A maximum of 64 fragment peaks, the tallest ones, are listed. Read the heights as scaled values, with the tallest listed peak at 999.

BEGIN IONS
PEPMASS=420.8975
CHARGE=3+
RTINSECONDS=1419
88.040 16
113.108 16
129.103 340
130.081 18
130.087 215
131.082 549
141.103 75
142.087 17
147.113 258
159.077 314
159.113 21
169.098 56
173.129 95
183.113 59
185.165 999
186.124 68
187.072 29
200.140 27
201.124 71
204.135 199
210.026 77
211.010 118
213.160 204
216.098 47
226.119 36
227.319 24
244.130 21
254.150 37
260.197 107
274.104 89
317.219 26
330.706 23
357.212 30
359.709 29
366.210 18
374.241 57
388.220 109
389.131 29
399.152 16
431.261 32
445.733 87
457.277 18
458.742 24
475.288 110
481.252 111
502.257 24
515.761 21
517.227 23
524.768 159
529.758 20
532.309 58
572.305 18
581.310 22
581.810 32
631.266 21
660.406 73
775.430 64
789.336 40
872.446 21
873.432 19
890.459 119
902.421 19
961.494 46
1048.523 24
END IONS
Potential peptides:
1) VLSADDK[Carbamidomethyl]TNIK	favoured
Precursor neutral mass: 1259.671 Da
Peak labels:
m/z 185.165: a2
m/z 131.082: SA-CO internal
m/z 129.103: y1-H2O
m/z 159.077: SA internal
m/z 147.113: y1
m/z 130.087: y1-NH3
m/z 213.160: b2
m/z 524.768: y9++
m/z 890.459: y7
m/z 481.252: y8++
m/z 475.288: y4
m/z 388.220: y6++
m/z 260.197: y2
m/z 173.129: LS-CO internal
m/z 274.104: SAD internal
m/z 445.733: y7++
m/z 660.406: y5
m/z 201.124: LS internal
m/z 775.430: y6
m/z 183.113: LS-H2O internal
m/z 374.241: y3
m/z 216.098: TN internal
m/z 961.494: y8
m/z 357.212: y3-NH3
m/z 187.072: AD internal
m/z 389.131: SADD internal
m/z 1048.523: y9
m/z 330.706: y5++
m/z 517.227: DDK[Carbamidomethyl]T internal
m/z 581.310: y10++
m/z 515.761: y9-H2O++
m/z 872.446: y7-H2O
m/z 873.432: y7-NH3
m/z 457.277: y4-H2O
m/z 572.305: y10-H2O++
m/z 88.040: Imm-D

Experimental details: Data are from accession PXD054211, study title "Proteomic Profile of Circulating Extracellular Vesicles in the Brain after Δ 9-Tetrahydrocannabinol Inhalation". The specimen is from Rattus norvegicus. Experimental condition: strain: Wistar; material: cerebrospinal fluid extracellular vesicles; extract: size-exclusion EV isolation, RIPA lysis, tryptic digest. The proteins were cleaved with trypsin. Measurements were performed with Q Exactive HF-X as the instrument.